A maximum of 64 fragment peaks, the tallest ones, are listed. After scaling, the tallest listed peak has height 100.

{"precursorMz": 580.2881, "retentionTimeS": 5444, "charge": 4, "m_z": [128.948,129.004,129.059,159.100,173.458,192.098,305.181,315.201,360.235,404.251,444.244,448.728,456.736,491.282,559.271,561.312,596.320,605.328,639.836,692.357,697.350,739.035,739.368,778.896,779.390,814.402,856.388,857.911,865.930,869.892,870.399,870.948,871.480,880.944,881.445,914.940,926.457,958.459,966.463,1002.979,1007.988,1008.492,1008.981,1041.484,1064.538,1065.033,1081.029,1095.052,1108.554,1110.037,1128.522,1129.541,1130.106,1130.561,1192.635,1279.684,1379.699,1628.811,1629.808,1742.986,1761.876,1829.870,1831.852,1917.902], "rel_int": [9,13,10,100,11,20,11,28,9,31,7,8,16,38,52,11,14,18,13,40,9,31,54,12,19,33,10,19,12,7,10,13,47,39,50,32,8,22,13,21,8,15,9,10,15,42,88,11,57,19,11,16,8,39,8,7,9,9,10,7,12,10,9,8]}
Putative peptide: SSIVSNSSFDSVPVSLHDERR
Assignment confidence: 99%
Mods: none; Error: -2.8 ppm; Matched intensity: 66%; Bonds covered: 16 of 20; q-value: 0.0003; From protein: Rap guanine nucleotide exchange factor 2 (Rapgef2, Q8CHG7); Position in protein: 1151-1171; Taxon: Mus musculus; Observed mass: 2317.123 Da
Peak labels:
159.100 z1
1081.029 c20^2
739.368 z20^3 M+1
559.271 z4
881.445 c17^2 M+1
692.357 c7
880.944 c17^2
491.282 c5
814.402 z14^2
914.940 z16^2
404.251 c4
739.035 z20^3
315.201 z2
958.459 z17^2
1002.979 c19^2
192.098 c2
857.911 z15^2
779.390 c8
605.328 c6
1064.538 z19^2
1008.492 z18^2 M+1
596.320 z10^2
639.836 z11^2
305.181 c3
1128.522 c11
1629.808 z14+H M+1
1041.484 c10
1829.870 z16+H
697.350 z12^2
1628.811 z14+H
1007.988 z18^2
926.457 c9
448.728 z7^2
444.244 z3

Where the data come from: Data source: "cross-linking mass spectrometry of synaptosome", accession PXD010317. Sample from Mus musculus. Experimental condition: run type: fraction series; strain: C57BL/6; material: hippocampus; extract: synaptosome fraction; treatment: DSSO cross-linking; fraction: SCX fraction 17. Proteolytic enzyme: trypsin. The measurements used LTQ Orbitrap Elite as the mass spectrometer and ETD for fragmentation.